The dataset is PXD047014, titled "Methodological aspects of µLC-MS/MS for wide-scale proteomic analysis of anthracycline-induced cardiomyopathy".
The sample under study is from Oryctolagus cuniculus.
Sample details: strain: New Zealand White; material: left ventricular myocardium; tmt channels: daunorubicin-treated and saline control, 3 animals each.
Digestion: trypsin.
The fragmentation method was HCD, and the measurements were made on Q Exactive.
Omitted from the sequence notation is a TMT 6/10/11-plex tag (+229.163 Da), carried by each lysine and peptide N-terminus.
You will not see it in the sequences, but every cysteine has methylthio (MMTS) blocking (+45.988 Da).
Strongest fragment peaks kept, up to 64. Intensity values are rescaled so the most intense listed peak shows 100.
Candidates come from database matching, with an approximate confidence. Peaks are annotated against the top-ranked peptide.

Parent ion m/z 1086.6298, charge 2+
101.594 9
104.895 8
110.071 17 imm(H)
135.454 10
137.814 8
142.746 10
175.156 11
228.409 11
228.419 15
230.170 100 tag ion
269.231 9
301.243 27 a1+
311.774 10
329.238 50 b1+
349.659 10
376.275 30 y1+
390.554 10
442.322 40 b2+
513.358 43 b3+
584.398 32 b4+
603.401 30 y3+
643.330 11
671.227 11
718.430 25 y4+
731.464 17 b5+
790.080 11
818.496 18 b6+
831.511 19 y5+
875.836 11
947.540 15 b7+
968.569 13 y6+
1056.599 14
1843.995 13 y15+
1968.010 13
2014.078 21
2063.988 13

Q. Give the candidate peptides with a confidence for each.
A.
- VLAAFSEGLSHLDNLK (0.99)

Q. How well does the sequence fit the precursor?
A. The m/z calculates to 1086.6251, so the error is +4.3 ppm.

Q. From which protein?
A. Hemoglobin subunit beta-1/2 (HBB1, P02057), residues 68 to 83.